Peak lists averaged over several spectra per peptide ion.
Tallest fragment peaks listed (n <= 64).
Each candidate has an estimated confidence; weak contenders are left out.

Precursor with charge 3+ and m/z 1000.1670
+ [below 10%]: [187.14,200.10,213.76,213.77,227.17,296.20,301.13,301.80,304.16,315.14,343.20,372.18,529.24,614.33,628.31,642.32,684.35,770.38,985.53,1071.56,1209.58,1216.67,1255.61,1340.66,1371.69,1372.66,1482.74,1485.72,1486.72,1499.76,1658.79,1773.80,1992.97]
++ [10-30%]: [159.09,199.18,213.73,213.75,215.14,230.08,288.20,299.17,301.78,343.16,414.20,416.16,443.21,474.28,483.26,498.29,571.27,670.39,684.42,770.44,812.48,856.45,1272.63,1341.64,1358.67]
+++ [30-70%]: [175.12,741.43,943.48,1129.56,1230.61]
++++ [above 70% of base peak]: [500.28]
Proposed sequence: AQNSNLN[+0.9840]SDQLVTLQVSNSGDQPLWLR, probability 0.70; else AQN[+0.9840]SNLNSDQLVTLQVSNSGDQPLWLR, probability 0.10; else AQNSN[+0.9840]LNSDQLVTLQVSNSGDQPLWLR, probability 0.05
Positional isomers that this scan does not fully resolve.
Source protein: Alpha-2-macroglobulin (yfhM, P76578) | Position in protein: 1461-1487
Assignments, taking the likeliest candidate:
159.09 → imm W
175.12 → y1
200.10 → b2
288.20 → y2
343.16 → int NLN[+0.9840]
343.20 → int TLQ
474.28 → y3
628.31 → b6
684.42 → y5
812.48 → y6
1071.56 → y9
1255.61 → y11-NH3
1272.63 → y11
1371.69 → y12
1499.76 → precursor++

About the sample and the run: Sample species: Escherichia coli. Fragmentation was carried out by HCD.